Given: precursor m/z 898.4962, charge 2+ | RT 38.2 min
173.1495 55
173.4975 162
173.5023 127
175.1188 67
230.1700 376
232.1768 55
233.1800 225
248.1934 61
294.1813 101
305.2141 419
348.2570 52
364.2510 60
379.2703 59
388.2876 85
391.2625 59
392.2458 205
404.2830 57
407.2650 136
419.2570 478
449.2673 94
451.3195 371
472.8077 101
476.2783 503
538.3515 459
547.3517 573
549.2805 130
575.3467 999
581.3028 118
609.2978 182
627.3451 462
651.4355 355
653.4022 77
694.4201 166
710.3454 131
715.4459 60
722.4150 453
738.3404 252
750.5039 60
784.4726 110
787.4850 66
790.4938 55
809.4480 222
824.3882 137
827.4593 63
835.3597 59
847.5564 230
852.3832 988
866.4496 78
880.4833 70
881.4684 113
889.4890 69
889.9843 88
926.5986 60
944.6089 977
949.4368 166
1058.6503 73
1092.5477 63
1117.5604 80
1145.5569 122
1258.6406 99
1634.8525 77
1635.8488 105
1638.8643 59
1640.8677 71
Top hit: (tmtpro)-SGC(cam)ENPPVISK(tmtpro)
Est. probability: 99%
PTMs: a TMTpro tag on the N-terminus, carbamidomethylation on C3 and a TMTpro tag on K11
Elemental formula: C65[13C]14H132N16[15N]4O24S
Error: -0.9 ppm
Matched intensity: 49%
Bond coverage: 10 of 10
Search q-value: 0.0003
From protein: TOX high mobility group box family member 4 (Tox4, Q99PM1)
Position in protein: 573-583
Organism: Rattus norvegicus
Peak labels:
ion	m/z
y1	451.3195
y2	538.3515
y3	651.4355
y4	750.5039
y5	847.5564
y6	944.6089
y6^2	472.8077
y7	1058.6503
b1	392.2458
b2	449.2673
b3	609.2978
b4	738.3404
b5	852.3832
b6	949.4368
b8	1145.5569
b9	1258.6406
y6-H2O	926.5986
b5-NH3	835.3597
a1	364.2510
a3	581.3028
a4	710.3454
a5	824.3882
a8	1117.5604
precursor-H2O^2	889.4890
precursor-NH3^2	889.9843
internal PPV	294.1813
internal PPVI	407.2650
tag ion	305.2141

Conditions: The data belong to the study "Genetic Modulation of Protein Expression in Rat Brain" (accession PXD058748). The sample derives from Rattus norvegicus. Conditions of this sample: material: whole brain. The proteins underwent trypsin digestion. Acquisition: HCD on Orbitrap Fusion.